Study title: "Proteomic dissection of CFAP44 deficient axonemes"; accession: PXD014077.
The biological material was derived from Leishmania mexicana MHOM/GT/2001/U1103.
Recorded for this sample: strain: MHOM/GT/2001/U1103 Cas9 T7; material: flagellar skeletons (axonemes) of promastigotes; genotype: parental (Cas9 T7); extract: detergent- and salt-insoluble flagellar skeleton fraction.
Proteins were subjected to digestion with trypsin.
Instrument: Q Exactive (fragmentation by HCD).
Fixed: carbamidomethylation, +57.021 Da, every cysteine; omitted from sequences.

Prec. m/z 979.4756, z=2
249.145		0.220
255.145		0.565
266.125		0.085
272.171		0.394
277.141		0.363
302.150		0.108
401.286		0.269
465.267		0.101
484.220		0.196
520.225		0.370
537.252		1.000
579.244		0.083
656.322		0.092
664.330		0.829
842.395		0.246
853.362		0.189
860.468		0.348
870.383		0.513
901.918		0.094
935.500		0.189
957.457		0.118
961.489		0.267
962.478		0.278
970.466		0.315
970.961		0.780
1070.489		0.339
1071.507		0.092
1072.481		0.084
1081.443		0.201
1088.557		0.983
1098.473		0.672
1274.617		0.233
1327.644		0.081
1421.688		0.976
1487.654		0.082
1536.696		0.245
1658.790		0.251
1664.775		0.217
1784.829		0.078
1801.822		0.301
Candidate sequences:
- RHQDFGEPMPFGSTVPR - 0.99
Molecular formula: C86H128N26O25S | Monoisotopic mass: 1956.9265 Da | Error: +5.2 ppm | Explained intensity: 71% | Bonds covered: 9 of 16 | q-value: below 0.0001 | Source protein: Sperm-tail PG-rich repeat (LMXM_34_3925, E9B6S0) | Residues the ladder does not order: G6-E7, P10-V15, P16-R17
Peak annotations:
249.145		0.220 "?"
255.145		0.565 "y2-NH3"
266.125		0.085 "int(HQ)"
272.171		0.394 "y2"
277.141		0.363 "b2-NH3"
302.150		0.108 "int(PFG)"
401.286		0.269 "?"
465.267		0.101 "?"
484.220		0.196 "b8++"
520.225		0.370 "b4-NH3"
537.252		1.000 "b4"
579.244		0.083 "?"
656.322		0.092 "?"
664.330		0.829 "?"
842.395		0.246 "?"
853.362		0.189 "b7-NH3"
860.468		0.348 "y8"
870.383		0.513 "b7"
901.918		0.094 "?"
935.500		0.189 "?"
957.457		0.118 "?"
961.489		0.267 "?"
962.478		0.278 "?"
970.466		0.315 "precursor-H2O++"
970.961		0.780 "precursor-NH3++"
1070.489		0.339 "?"
1071.507		0.092 "?"
1072.481		0.084 "?"
1081.443		0.201 "b9-NH3"
1088.557		0.983 "y10"
1098.473		0.672 "b9"
1274.617		0.233 "y12"
1327.644		0.081 "?"
1421.688		0.976 "y13"
1487.654		0.082 "?"
1536.696		0.245 "y14"
1658.790		0.251 "?"
1664.775		0.217 "y15"
1784.829		0.078 "y16-NH3"
1801.822		0.301 "y16"